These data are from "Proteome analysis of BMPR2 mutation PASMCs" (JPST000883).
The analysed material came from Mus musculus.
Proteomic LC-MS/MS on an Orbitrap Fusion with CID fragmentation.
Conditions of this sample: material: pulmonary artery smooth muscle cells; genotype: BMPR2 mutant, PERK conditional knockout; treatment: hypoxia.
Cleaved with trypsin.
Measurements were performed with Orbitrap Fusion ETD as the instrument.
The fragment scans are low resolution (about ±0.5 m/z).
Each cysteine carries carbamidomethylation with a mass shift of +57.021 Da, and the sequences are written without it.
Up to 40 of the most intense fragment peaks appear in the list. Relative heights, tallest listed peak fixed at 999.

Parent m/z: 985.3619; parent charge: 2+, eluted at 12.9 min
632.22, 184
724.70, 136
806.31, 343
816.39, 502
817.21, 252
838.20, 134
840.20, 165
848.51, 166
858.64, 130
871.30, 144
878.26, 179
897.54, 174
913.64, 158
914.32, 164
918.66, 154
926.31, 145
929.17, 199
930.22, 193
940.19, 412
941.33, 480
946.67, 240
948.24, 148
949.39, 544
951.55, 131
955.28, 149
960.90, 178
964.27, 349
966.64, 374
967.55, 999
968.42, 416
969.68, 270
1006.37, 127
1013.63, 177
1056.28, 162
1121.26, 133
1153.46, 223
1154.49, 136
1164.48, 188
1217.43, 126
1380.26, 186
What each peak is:
  632.22 y6
  964.27 y9
  1380.26 y13
  1006.37 b8
Best hit: WKCDGEDDCGDGSDEPK
Confidence: 60%
Also possible: other (prob. 40%)
Precursor neutral mass: 1968.709 Da